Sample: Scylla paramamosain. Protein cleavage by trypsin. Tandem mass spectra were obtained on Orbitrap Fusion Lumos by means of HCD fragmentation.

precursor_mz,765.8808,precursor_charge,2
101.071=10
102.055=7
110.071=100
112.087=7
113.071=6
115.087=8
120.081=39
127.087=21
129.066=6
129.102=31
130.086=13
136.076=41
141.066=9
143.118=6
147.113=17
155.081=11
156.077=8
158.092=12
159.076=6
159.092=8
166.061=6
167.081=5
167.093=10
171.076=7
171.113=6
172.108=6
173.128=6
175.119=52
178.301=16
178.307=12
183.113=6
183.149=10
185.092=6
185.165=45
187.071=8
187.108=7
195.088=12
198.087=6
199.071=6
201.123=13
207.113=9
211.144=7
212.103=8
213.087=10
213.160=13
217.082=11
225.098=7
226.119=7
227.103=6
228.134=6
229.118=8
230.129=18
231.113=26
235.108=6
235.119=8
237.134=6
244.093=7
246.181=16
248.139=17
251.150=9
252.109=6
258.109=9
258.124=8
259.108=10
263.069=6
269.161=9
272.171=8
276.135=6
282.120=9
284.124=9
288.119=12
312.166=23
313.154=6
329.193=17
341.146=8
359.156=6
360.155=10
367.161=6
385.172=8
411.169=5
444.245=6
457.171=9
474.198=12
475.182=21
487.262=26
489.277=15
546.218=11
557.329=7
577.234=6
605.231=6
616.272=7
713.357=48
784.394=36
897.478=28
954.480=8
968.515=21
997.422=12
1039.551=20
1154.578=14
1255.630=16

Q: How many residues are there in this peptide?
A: 15 residues in total.

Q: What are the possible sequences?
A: QFTDAALAPEGTPGR [high]

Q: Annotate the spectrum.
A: {"175.119": "y1", "713.357": "y7", "120.081": "F immonium", "784.394": "y8", "897.478": "y9", "487.262": "y5", "312.166": "y3-NH3", "968.515": "y10", "475.182": "b4-NH3", "1039.551": "y11", "248.139": "a2", "329.193": "y3", "1255.630": "y13", "1154.578": "y12", "158.092": "y1-NH3", "474.198": "b4-H2O", "288.119": "int(TDA)", "546.218": "b5-NH3", "101.071": "a1", "360.155": "b3-NH3", "259.108": "b2-NH3", "258.109": "int(DAA)", "284.124": "int(PEG)", "385.172": "int(PEGT)", "258.124": "b2-H2O", "112.087": "R-NH3 immonium", "102.055": "E immonium", "616.272": "b6-H2O", "276.135": "b2", "359.156": "int(TDAA)"}